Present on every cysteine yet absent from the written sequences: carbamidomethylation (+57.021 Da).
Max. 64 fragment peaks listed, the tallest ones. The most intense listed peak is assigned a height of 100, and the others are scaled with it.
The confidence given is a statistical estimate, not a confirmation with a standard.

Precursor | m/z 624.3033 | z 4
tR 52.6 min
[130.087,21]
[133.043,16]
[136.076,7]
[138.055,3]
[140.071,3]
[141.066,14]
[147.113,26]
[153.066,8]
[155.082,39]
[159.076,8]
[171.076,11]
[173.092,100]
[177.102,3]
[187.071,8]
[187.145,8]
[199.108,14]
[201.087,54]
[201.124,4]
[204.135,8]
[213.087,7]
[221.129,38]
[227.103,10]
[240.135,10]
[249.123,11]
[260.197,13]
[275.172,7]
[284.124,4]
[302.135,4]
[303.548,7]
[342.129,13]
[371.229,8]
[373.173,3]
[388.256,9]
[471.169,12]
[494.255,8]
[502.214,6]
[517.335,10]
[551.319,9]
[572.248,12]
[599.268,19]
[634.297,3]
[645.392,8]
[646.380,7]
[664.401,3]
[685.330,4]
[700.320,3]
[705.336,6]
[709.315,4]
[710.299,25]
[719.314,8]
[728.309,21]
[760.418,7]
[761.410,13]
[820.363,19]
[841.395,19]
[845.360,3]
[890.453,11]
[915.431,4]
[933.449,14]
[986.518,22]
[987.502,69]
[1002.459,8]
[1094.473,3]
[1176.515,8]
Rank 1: AETFTFHADICTLPEDEKQ(deam)IK (confidence 50%); something else (confidence 50%)
Peak identities: 130.087 y1-NH3, 133.043 imm C(cam), 147.113 y1, 173.092 a2, 201.087 b2, 260.197 y2, 284.124 b3-H2O, 302.135 b3, 342.129 internal PED, 371.229 y3-H2O, 373.173 internal DEK, 494.255 y8^2, 502.214 internal EDEK, 517.335 y4, 599.268 internal PEDEK, 646.380 y5, 728.309 internal PEDEKQ(deam), 761.410 y6, 890.453 y7, 987.502 y8

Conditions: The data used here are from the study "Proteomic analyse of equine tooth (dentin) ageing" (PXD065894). Sample source (organism): Equus caballus. Sample conditions: material: dentin. Cleaved with trypsin. Mass spectrometer: Q Exactive HF.